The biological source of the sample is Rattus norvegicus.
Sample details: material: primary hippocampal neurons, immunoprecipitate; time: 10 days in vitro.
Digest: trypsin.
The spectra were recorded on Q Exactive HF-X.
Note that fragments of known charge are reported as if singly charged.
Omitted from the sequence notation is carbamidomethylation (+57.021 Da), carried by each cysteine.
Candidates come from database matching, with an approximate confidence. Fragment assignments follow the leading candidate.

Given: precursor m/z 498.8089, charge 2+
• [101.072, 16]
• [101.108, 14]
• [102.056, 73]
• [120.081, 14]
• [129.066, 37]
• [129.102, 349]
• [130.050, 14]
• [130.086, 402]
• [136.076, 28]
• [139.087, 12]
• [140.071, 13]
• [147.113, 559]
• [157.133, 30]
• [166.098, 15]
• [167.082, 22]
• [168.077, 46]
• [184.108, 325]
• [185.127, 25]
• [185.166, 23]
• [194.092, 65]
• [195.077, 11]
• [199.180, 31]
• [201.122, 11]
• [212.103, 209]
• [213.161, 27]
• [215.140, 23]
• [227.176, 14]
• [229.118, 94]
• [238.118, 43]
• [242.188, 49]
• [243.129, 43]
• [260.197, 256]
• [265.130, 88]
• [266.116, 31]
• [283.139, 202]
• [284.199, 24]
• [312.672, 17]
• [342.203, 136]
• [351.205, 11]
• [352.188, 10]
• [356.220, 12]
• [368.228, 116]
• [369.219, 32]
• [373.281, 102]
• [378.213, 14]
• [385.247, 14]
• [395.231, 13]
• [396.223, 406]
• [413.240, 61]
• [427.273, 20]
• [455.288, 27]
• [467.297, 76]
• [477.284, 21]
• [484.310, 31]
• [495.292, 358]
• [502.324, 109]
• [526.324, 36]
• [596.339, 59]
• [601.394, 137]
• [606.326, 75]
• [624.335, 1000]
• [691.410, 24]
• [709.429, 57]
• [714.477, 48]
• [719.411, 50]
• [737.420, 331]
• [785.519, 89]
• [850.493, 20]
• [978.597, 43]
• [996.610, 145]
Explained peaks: 147.113 (y1 +K); 260.197 (y2 +L); 373.281 (y3 +I); 502.324 (y4 +E); 495.292 (b5); 624.335 (b6 +E); 737.420 (b7 +I); 129.102 (y1-H2O); 130.086 (y1-NH3); 242.188 (y2-H2O); 484.310 (y4-H2O); 477.284 (b5-H2O); 606.326 (b6-H2O); 719.411 (b7-H2O); 467.297 (a5); 596.339 (a6); 709.429 (a7); 996.610 (precursor); 157.133 (int(AL-CO)); 185.127 (int(AL)); 199.180 (int(IL-CO)); 227.176 (int(IL)); 356.220 (int(EIL)); 396.223 (int(NALP)); 101.108 (K immonium); 102.056 (E immonium)
Top candidate: VNALPEILK [40%]